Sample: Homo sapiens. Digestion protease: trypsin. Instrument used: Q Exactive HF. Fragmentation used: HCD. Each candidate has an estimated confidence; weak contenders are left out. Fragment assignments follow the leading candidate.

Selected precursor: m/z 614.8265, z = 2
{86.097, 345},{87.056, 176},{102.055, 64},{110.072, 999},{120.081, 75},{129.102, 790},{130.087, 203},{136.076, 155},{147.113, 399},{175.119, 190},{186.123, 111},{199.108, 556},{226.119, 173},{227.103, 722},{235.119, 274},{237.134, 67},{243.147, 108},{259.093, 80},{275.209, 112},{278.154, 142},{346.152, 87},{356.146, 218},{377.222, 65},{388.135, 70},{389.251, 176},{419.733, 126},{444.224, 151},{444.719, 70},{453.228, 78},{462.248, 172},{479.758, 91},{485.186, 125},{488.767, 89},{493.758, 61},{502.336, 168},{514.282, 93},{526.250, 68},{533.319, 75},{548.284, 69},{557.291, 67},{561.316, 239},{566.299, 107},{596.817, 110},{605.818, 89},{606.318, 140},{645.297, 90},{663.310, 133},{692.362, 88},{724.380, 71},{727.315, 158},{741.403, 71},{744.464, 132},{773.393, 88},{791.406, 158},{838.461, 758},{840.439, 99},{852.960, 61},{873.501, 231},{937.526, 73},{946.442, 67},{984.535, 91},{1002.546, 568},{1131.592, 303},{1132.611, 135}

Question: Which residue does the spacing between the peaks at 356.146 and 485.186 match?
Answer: The distance between the peaks is 129.040, which fits the residue mass of glutamate (E), 129.043.

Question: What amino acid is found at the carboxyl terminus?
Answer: Residue: lysine (K).

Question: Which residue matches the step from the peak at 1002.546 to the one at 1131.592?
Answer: A gap of 129.046 fits glutamate (E), residue mass 129.043.

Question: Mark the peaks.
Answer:
imm(L/I) 86.097
imm(N) 87.056
imm(E) 102.055
y1-H2O 129.102
y1-NH3 130.087
y1 147.113
a2 199.108
b2 227.103
NK internal 243.147
EE internal 259.093
y2 275.209
b3 356.146
EEE internal 388.135
y3 389.251
b4 485.186
y4 502.336
y9-H2O++ 557.291
y9++ 566.299
prec-H2O++ 605.818
prec-NH3++ 606.318
b6 727.315
y6 744.464
y7 873.501
y8-H2O 984.535
y8 1002.546
y9 1131.592

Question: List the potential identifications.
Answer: PEEEEILNKK
ID confidence: high
Alternatives: n/a

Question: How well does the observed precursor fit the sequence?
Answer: Since the calculated m/z is 614.8246, the error works out to +3.1 ppm.

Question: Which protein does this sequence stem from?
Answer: Small ribosomal subunit protein eS8 (RPS8, P62241), residues 131 to 140.